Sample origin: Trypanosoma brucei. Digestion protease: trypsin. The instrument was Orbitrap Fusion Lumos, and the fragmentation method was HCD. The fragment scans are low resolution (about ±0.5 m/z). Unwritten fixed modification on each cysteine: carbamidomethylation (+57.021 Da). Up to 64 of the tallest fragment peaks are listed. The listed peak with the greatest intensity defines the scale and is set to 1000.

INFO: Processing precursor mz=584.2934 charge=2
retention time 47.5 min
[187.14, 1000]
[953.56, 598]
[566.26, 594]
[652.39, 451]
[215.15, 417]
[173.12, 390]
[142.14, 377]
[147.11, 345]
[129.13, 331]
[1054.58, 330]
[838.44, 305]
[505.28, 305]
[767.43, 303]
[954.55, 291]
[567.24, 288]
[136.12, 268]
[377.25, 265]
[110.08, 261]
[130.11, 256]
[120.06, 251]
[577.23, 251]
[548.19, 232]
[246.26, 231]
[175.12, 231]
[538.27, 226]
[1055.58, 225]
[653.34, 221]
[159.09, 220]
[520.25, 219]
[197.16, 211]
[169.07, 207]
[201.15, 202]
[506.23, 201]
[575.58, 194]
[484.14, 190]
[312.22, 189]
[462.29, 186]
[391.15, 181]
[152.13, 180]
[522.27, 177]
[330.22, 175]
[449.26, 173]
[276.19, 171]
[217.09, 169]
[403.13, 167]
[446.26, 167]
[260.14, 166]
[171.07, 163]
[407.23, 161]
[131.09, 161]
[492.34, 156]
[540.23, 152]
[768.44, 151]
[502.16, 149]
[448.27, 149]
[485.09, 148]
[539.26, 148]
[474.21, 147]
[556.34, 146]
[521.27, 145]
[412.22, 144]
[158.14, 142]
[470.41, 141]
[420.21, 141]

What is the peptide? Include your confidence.
- LTDADFGAMVK (confidence 0.99)

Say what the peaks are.
187.14: a2 | 953.56: y9 | 652.39: y6 | 215.15: b2 | 147.11: y1 | 129.13: y1-H2O | 1054.58: y10 | 838.44: y8 | 505.28: y5 | 767.43: y7 | 954.55: y9 13C | 377.25: y3 | 120.06: imm. F | 246.26: y2 | 1055.58: y10 13C | 653.34: y6 13C | 197.16: b2-H2O | 575.58: p-H2O^2 | 312.22: b3-H2O | 330.22: b3 | 768.44: y7 13C | 448.27: y4

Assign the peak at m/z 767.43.
m/z 767.43 is labelled y7, which refers to the last 7 residues (DFGAMVK), charge 1+.